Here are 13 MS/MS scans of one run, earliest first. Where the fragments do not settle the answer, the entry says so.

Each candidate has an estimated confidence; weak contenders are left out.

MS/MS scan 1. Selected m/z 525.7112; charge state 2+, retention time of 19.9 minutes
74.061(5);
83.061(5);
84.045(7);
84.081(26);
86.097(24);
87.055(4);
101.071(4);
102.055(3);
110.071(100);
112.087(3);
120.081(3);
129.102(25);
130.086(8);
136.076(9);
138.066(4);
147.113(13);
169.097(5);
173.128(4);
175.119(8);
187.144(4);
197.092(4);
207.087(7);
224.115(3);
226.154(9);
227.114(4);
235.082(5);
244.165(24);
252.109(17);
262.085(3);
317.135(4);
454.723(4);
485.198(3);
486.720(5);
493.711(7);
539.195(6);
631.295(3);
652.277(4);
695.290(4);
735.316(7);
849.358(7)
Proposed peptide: unidentified

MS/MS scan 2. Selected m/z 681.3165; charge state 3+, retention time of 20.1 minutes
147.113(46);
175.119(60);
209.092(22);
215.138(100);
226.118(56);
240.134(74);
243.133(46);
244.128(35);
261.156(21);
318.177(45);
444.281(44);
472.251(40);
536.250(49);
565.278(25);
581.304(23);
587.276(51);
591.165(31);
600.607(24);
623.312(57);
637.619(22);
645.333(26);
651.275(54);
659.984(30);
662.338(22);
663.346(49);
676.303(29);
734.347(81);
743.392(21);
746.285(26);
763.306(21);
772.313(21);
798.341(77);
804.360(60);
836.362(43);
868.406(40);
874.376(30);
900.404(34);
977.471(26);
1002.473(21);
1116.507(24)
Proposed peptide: no peptide assigned

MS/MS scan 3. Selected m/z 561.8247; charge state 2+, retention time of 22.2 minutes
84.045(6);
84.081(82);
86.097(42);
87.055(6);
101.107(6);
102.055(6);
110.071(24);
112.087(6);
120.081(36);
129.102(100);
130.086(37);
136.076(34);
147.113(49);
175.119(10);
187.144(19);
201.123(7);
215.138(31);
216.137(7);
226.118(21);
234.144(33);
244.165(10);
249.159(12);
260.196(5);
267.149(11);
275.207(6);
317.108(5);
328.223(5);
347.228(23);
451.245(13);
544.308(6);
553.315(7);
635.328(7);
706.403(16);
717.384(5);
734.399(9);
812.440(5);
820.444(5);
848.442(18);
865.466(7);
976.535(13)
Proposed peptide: FFRPSVNKK (85%)
Modifications: none | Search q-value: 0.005 | Source protein: Serine/threonine-protein kinase HRK1 (HRK1, Q08732)
Fragment assignments: 84.081 [imm K-NH3]; 87.055 [imm N]; 101.107 [imm K]; 112.087 [imm R-NH3]; 120.081 [imm F]; 129.102 [y1-H2O]; 130.086 [y1-NH3]; 147.113 [y1]; 267.149 [a2]; 275.207 [y2]; 451.245 [b3]; 553.315 [p-NH3++]; 635.328 [b5]; 706.403 [a6]; 734.399 [b6]; 820.444 [a7]; 848.442 [b7]; 976.535 [b8]

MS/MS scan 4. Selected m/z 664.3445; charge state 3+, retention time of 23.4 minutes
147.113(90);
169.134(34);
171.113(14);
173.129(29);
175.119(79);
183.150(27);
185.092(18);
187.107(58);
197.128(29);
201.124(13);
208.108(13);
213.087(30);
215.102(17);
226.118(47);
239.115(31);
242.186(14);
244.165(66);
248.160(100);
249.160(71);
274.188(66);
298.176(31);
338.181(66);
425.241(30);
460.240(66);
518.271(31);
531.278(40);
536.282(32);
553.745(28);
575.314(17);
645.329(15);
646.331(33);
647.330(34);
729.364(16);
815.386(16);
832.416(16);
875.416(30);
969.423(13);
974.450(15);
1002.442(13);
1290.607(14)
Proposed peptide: LKSSVDDHASAVHIAPDTK (80%)
Fragment assignments: 147.113 [y1]; 242.186 [b2]; 248.160 [y2]; 249.160 [b5-H2O++]; 460.240 [y4]; 531.278 [y5]; 875.416 [y17++]

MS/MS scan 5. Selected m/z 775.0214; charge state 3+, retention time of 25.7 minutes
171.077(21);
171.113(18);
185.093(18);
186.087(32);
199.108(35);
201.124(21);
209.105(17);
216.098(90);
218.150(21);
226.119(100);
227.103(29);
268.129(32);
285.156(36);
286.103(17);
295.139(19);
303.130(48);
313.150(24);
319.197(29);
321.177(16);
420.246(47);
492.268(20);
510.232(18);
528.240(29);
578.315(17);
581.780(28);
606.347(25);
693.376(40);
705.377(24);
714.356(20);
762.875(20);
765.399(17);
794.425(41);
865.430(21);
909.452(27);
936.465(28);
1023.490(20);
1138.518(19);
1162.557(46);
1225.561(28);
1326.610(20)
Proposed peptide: not identified

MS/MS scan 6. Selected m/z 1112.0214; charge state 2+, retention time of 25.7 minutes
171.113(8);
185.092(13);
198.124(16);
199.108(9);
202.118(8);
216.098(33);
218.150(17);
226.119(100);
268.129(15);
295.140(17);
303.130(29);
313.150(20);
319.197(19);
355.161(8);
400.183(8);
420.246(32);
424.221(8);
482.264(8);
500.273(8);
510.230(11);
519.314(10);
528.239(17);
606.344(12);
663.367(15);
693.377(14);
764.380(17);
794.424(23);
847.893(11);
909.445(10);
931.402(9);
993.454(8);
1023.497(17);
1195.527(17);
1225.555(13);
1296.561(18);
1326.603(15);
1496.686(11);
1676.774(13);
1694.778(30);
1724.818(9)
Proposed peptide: unknown

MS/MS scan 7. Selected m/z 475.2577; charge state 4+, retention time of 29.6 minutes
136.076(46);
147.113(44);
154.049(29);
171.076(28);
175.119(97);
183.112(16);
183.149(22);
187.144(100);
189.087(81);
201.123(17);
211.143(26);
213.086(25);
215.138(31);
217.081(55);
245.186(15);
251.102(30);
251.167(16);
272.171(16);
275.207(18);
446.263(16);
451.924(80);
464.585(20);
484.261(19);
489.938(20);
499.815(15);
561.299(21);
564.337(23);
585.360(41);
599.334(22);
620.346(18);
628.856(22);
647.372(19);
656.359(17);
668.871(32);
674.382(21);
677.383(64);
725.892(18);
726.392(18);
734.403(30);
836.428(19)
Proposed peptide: SETLNPEEIRVEGLRR (99%)
Modifications: none | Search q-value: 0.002 | Source protein: Vacuolar membrane-associated protein IML1 (IML1, P47170)
Fragment assignments: 175.119 [y1]; 187.144 [internal TL-CO]; 189.087 [a2]; 215.138 [internal TL]; 217.081 [b2]; 251.167 [y4++]; 451.924 [y11+++]; 489.938 [y12+++]; 499.815 [y8++]; 564.337 [y9++]; 620.346 [y10-NH3++]; 628.856 [y10++]; 668.871 [y11-NH3++]; 677.383 [y11++]; 725.892 [y12-NH3++]; 726.392 [y12-NH3++ 13C]; 734.403 [y12++]

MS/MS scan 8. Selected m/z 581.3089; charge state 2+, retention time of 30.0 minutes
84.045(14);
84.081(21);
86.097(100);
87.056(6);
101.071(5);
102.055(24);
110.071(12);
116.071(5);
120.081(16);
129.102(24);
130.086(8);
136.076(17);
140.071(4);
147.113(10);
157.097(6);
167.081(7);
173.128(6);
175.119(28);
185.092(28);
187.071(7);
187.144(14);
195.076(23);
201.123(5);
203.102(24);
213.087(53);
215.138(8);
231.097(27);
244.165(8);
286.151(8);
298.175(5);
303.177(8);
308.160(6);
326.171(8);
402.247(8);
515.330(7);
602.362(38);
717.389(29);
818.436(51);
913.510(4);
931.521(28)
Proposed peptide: TELTVLSQDR (85%)
Modifications: none | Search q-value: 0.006 | Source protein: RQC trigger complex helicase SLH1 (SLH1, P53327)
Fragment assignments: 84.045 [imm E-H2O]; 86.097 [imm L/I]; 101.071 [imm Q]; 102.055 [imm E]; 173.128 [internal TV-CO]; 175.119 [y1]; 187.144 [internal LT-CO]; 201.123 [internal TV]; 203.102 [a2]; 213.087 [b2-H2O]; 215.138 [internal LT]; 231.097 [b2]; 326.171 [b3-H2O]; 717.389 [y6]; 818.436 [y7]; 913.510 [y8-H2O]; 931.521 [y8]

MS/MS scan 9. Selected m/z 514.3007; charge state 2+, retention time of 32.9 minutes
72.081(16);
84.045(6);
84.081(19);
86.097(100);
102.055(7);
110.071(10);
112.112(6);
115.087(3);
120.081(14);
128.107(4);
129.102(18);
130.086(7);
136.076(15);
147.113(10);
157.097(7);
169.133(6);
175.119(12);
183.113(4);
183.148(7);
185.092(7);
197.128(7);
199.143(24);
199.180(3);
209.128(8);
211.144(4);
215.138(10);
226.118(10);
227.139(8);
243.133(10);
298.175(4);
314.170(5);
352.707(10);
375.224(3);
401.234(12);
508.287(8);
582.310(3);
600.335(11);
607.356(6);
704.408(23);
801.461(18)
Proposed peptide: IEAIPQIDK with an M+1 precursor (45%)
Fragment assignments: 84.045 [imm E-H2O]; 84.081 [imm K-NH3]; 86.097 [imm L/I]; 102.055 [imm E]; 129.102 [y1-H2O]; 130.086 [y1-NH3]; 147.113 [y1]; 215.138 [a2]; 243.133 [b2]; 314.170 [b3]; 375.224 [y3]; 600.335 [y5]

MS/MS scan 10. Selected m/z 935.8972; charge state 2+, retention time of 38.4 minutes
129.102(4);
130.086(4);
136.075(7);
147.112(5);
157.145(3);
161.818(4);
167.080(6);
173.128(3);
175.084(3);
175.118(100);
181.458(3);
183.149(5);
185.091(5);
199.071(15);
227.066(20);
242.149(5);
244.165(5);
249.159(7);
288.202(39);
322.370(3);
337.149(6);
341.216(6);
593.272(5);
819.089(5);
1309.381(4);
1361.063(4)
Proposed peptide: not identified

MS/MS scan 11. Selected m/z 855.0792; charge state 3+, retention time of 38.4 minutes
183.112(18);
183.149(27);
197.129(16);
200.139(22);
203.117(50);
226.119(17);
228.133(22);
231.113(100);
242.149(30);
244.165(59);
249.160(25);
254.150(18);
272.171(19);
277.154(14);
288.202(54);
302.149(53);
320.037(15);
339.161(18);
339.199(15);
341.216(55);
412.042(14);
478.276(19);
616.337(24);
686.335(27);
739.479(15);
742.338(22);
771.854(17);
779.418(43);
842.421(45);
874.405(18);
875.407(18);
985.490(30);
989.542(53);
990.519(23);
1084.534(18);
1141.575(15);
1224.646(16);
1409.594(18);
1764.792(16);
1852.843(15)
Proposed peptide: none found

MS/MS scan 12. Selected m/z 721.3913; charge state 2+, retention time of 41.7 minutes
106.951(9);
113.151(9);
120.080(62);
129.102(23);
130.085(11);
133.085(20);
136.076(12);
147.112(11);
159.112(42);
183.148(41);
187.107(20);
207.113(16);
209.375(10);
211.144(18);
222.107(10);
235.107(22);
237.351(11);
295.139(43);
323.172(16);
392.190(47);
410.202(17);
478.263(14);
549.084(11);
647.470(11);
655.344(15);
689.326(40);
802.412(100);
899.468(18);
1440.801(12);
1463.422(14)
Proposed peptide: unassigned

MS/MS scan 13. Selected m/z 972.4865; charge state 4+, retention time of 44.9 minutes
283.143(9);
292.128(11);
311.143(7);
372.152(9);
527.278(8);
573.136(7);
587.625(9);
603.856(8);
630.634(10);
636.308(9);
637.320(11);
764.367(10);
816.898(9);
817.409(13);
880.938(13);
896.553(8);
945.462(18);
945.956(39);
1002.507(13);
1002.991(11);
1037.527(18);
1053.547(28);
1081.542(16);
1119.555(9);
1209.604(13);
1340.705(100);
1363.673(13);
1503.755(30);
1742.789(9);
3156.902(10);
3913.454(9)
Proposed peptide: unassigned

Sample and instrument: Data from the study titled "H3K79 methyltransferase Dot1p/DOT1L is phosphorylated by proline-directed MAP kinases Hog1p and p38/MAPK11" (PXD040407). The sample was obtained from Saccharomyces cerevisiae. The study maps sites on the H3K79 methyltransferase Dot1p that are phosphorylated by the MAP kinase Hog1p, using in vitro kinase assays with dead-kinase controls (Hog1p-K52R, Hog1p-D144A) to rule out co-purified kinases. This entry holds one run: Dot1p purified from a yeast hog1 slt2 double-knockout strain. The sample: material: purified Dot1p protein (gel band). The digest was prepared with trypsin. Instrument = Q Exactive HF.